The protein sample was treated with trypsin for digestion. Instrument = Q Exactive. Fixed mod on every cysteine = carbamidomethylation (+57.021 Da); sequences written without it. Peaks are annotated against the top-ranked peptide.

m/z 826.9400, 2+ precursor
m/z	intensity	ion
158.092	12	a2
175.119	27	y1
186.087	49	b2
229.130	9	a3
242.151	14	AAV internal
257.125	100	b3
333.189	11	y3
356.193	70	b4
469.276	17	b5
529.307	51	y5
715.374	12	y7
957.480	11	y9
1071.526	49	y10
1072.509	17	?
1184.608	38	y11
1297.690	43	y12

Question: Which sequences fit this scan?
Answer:
#1 NAAVILNNQGEPVGTR 99%